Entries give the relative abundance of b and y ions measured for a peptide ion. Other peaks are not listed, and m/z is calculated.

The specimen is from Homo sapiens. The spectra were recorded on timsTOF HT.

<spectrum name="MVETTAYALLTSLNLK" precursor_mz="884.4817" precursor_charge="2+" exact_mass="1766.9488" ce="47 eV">
<productMz>231.116 360.159 374.240 461.206 487.324 562.254 574.356 633.291 675.404 788.488 796.355 867.392 901.572 972.609 980.476 1135.672 1206.709 1307.757 1408.805 1537.847</productMz>
<abundance>15 26 34 37 52 31 67 47 94 92 59 18 26 100 28 53 57 28 31 35</abundance>
<label>"b2" "b3" "y3" "b4" "y4" "b5" "y5" "b6" "y6" "y7" "b7" "b8" "y8" "y9" "b9" "y10" "y11" "y12" "y13" "y14"</label>
</spectrum>

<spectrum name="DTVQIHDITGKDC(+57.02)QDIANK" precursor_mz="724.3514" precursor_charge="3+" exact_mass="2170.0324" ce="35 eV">
<productMz>445.277 557.293 560.304 574.772 625.296 681.838 694.352 739.351 807.881 863.889 864.423 920.431 922.463 928.452 963.420 1023.511</productMz>
<abundance>27 31 20 34 58 39 48 100 57 80 62 65 54 35 39 36</abundance>
<label>"y4" "b5" "y5" "y10++" "y11++" "y12++" "b6" "y13++" "y14++" "b15++" "y15++" "b16++" "b8" "y16++" "y8" "b9"</label>
</spectrum>

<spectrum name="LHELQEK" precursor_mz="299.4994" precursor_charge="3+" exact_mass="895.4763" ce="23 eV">
<productMz>251.150 276.155 380.193 392.203 404.214 493.277 517.298 621.336</productMz>
<abundance>100 39 97 23 37 23 16 14</abundance>
<label>"b2" "y2" "b3" "y6++" "y3" "b4" "y4" "b5"</label>
</spectrum>

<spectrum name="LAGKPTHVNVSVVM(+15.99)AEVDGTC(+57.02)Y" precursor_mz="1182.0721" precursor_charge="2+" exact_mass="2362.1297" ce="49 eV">
<productMz>342.112 615.208 714.276 914.356 1302.753 1649.868</productMz>
<abundance>59 63 56 39 100 42</abundance>
<label>"y2" "y5" "y6" "y8" "b13" "b16"</label>
</spectrum>

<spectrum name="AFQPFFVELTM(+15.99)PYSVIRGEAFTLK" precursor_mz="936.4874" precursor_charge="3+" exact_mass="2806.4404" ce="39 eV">
<productMz>347.171 591.293 692.385 738.361 814.429 837.429 864.953 921.495 986.016 1035.551 1109.085 1182.619 1231.145 1295.175</productMz>
<abundance>67 25 33 31 98 23 33 25 53 61 52 30 100 25</abundance>
<label>"b3" "b5" "y12++" "b6" "y14++" "b7" "y15++" "y16++" "y17++" "y18++" "y19++" "y20++" "y21++" "y22++"</label>
</spectrum>

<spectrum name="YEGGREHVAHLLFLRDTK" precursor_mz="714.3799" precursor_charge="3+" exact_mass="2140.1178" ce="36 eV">
<productMz>248.160 415.183 464.717 500.236 568.765 571.838 607.356 625.307 632.373 681.849 892.525 947.490 989.534 999.464</productMz>
<abundance>40 100 43 68 97 48 32 32 34 47 69 20 49 83</abundance>
<label>"y2" "b7++" "b8++" "b9++" "b10++" "y9++" "y10++" "b11++" "y5" "b12++" "y7" "b16++" "y17++" "b9"</label>
</spectrum>

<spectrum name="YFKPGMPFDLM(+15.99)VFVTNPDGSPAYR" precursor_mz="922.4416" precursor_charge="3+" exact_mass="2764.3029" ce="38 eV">
<productMz>311.139 383.180 431.706 439.234 488.728 506.272 539.252 542.252 588.786 593.304 593.308 598.794 650.326 662.320 672.312 711.854 721.846 724.349 765.353 785.372 795.380 821.401 844.914 862.405 895.438 952.460 968.470 972.962 976.448 1021.488 1077.496 1083.497 1087.008 1164.045 1176.564 1196.581 1228.093 1323.633 1343.616 1422.701 1442.685 1688.822</productMz>
<abundance>14 16 52 38 38 43 43 46 21 29 24 29 35 27 39 25 39 60 27 15 65 26 100 96 24 31 29 22 59 50 46 29 26 46 43 30 32 22 24 30 23 16</abundance>
<label>"b2" "y7++" "y8++" "b3" "y9++" "y4" "y10++" "b9++" "y11++" "y5" "b5" "b10++" "y6" "y12++" "b11++" "y13++" "b12++" "b6" "y7" "y14++" "b13++" "b7" "b14++" "y8" "b15++" "b16++" "b8" "y17++" "y9" "y18++" "y10" "b9" "y19++" "y21++" "y11" "b10" "y22++" "y12" "b11" "y13" "b12" "b14"</label>
</spectrum>

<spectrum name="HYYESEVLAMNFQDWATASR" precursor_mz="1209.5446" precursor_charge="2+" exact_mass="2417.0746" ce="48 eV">
<productMz>434.236 464.193 505.273 593.235 691.352 908.378 1021.463 1092.500 1397.627</productMz>
<abundance>100 61 58 85 60 61 44 41 34</abundance>
<label>"y4" "b3" "y5" "b4" "y6" "b7" "b8" "b9" "y12"</label>
</spectrum>

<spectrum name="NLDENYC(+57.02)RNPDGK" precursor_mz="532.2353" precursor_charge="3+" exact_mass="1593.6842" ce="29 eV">
<productMz>204.134 416.214 505.230 530.257 562.251 626.772 684.286 686.358 740.828 846.389 1009.452 1123.495</productMz>
<abundance>67 56 89 68 94 60 100 23 78 59 77 43</abundance>
<label>"y2" "y4" "y8++" "y5" "y9++" "y10++" "y11++" "y6" "y12++" "y7" "y8" "y9"</label>
</spectrum>